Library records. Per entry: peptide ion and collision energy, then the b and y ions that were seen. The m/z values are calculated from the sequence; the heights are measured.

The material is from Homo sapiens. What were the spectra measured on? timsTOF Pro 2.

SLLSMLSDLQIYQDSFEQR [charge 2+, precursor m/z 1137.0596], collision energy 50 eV
(314.207 5141) b3
(401.239 3169) b4
(432.220 774) y3
(532.280 5986) b5
(579.289 3733) y4
(645.364 3803) b6
(666.321 1338) y5
(781.348 7743) y6
(847.423 3169) b8
(909.406 8871) y7
(960.507 4929) b9
(1072.469 6830) y8
(1088.566 4013) b10
(1185.553 6762) y9
(1201.650 5776) b11
(1313.612 9999) y10
(1541.723 5634) y12
(1628.755 2956) y13

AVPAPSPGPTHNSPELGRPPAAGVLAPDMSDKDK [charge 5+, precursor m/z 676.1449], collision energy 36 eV
(468.211 9999) y8^2
(592.294 3010) y5
(620.340 6479) b7
(723.334 1250) y6
(838.361 5566) y7
(935.414 4091) y8
(1006.451 4033) y9
(1080.053 5341) b23^2
(1119.535 4489) y10
(1275.625 2727) y12
(1514.752 511) y15

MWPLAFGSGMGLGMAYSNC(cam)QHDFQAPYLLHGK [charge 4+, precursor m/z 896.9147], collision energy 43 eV
(318.127 4646) b2
(341.193 7270) y3
(414.242 4191) y7^2
(415.180 3989) b3
(454.277 2727) y4
(567.361 4292) y5
(599.301 5000) b5
(730.425 4091) y6
(746.369 4091) b6
(803.391 3940) b7
(827.477 6059) y7
(857.412 4494) y14^2
(890.423 454) b8
(898.515 2524) y8
(914.433 3283) y15^2
(947.444 3737) b9
(957.949 7880) y16^2
(1026.573 6113) y9
(1039.481 3081) y17^2
(1075.000 9999) y18^2
(1078.485 3484) b10
(1135.506 1970) b11
(1169.031 6113) y20^2
(1173.641 1970) y10
(1225.573 4748) y21^2
(1254.083 3383) y22^2
(1288.668 3789) y11
(1305.612 3181) b13
(1319.604 2424) y23^2
(1379.587 3029) b25^2
(1391.630 2221) y25^2
(1420.141 2070) y26^2
(1493.675 5000) y27^2
(1509.645 4797) b27^2

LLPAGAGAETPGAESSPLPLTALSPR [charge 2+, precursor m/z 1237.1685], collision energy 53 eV
(523.324 3737) b6
(651.382 5654) b8
(757.457 2221) y7
(780.425 5859) b9
(854.509 9999) y8
(881.473 9193) b10
(1064.646 8280) y10
(1151.678 1817) y11
(1235.627 5351) b14
(1238.710 6059) y12
(1409.691 3940) b16
(1495.812 5151) y15

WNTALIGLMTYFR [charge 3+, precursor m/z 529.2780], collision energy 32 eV
(485.251 6093) y3
(586.298 9999) y4
(717.339 3908) y5
(887.444 4597) y7